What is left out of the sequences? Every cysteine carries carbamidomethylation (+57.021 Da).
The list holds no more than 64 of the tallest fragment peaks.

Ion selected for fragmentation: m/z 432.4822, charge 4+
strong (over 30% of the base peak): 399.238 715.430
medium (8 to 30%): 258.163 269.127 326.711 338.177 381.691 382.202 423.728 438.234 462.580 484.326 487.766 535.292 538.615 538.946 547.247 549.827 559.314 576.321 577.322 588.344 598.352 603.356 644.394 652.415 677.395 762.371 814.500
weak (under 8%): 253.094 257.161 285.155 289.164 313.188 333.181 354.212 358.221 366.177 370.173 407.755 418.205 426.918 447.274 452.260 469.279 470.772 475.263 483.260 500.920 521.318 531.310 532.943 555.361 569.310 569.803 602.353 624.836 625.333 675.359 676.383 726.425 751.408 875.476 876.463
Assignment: LLDHMVDNHPAPIVR [0.99]
Molecular formula: C76H123N23O21S
Intensity explained: 18%
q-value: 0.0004
Protein: GTPase Der (der, Q1D5X5)
Order taken from the database: V6-D7, N8-H9, P12-R15
Peaks accounted for:
m/z 484.33: y4
m/z 555.36: y5
m/z 652.42: y6
m/z 326.71: y6++
m/z 452.26: y8++
m/z 559.31: y10++
m/z 624.84: y11++
m/z 462.58: y12+++
m/z 500.92: y13+++
m/z 538.62: y14+++
m/z 257.16: y2-NH3
m/z 538.95: y14+++ isotope
m/z 625.33: y11++ isotope
Probable co-eluting peptide: TPGNIVAIRPMK [z=3] - b4 370.17, b5 483.26, y4 531.31, y5 644.39, y6 715.43, y7 814.50

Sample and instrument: The biological source of the sample is Myxococcus xanthus DK 1622. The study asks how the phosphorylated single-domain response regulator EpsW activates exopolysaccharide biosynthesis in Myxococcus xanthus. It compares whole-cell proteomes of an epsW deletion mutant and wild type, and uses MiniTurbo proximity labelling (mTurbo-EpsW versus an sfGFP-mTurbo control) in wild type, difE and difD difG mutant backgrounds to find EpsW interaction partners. Experimental condition: strain: DK1622 background; material: cells. Digestion: trypsin. Mass spectrometer: Orbitrap Exploris 480. Fragmentation method: HCD.